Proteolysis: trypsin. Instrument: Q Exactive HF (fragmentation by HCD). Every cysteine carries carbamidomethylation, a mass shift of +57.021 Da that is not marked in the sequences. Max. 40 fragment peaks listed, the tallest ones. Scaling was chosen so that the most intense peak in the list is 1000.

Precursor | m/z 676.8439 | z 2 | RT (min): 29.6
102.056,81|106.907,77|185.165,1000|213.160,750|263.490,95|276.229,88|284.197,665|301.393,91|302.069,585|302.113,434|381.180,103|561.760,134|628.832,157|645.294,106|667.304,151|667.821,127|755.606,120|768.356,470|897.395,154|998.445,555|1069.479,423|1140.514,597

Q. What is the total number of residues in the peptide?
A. Length: 13 residues.

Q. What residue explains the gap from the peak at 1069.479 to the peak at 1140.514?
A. Spacing 71.035 -> alanine (A), residue mass 71.037.

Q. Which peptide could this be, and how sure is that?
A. LVAATETSQAM[Oxidation]SK
Confidence: strong, 90%

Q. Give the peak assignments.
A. 102.056 -> immonium E, 185.165 -> a2, 213.160 -> b2, 284.197 -> b3, 381.180 -> y3, 561.760 -> y11-H2O(2+), 667.304 -> y6, 768.356 -> y7, 897.395 -> y8, 998.445 -> y9, 1069.479 -> y10, 1140.514 -> y11